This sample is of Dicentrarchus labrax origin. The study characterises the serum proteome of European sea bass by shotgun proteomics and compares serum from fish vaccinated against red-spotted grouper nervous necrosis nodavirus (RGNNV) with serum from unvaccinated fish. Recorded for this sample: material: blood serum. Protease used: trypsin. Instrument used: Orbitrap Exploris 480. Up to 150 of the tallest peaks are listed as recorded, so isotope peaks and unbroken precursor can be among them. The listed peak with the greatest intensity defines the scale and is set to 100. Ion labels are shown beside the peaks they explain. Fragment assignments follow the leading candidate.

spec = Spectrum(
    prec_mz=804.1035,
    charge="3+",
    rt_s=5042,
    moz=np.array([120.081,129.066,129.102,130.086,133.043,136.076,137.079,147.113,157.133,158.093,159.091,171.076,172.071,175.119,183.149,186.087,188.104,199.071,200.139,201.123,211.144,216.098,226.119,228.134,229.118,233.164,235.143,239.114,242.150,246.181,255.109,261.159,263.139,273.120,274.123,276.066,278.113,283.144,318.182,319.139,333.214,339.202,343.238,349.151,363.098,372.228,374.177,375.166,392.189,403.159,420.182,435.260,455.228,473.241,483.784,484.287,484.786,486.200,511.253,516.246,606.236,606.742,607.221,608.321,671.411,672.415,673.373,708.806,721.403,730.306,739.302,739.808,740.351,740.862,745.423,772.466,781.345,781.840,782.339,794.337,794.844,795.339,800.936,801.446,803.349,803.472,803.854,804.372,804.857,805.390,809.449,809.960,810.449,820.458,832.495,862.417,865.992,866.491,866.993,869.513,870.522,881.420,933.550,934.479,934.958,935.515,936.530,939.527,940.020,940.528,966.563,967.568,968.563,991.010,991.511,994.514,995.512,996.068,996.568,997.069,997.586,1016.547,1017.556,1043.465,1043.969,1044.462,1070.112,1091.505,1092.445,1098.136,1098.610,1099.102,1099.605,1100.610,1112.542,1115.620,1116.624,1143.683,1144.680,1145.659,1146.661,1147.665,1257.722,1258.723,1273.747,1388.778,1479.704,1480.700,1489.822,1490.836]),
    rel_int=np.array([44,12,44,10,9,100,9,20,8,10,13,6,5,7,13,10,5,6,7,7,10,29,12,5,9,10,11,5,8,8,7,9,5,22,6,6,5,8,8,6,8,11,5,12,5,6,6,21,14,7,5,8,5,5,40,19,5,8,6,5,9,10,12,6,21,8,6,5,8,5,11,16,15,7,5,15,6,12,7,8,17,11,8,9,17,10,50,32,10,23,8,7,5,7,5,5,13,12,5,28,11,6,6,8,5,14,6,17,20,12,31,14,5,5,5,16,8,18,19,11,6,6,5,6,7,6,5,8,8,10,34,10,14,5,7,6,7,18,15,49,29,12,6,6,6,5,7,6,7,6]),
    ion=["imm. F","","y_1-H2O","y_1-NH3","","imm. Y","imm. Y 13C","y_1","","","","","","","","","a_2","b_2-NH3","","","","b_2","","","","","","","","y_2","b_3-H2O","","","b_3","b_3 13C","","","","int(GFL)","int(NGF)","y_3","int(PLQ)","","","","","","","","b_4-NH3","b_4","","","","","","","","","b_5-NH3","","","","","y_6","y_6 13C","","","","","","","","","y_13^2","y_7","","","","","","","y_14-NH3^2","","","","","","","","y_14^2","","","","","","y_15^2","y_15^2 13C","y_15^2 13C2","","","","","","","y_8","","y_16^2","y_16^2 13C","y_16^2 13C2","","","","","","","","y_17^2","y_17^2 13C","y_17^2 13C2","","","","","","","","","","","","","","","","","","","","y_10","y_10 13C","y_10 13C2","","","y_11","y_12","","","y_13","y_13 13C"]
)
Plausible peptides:
#1 TNGFLFIQTDKPLYTPLQSVK [99%]
Molecular formula: C113H176N26O32 | Calculated monoisotopic mass: 2409.2944 Da | Error: -2.4 ppm | Cleavages seen: 16 of 20 | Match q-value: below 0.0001 | Observed mass: 2409.289 Da | Residues whose order the peaks leave open: T1-N2, P12-L13, P16-Q18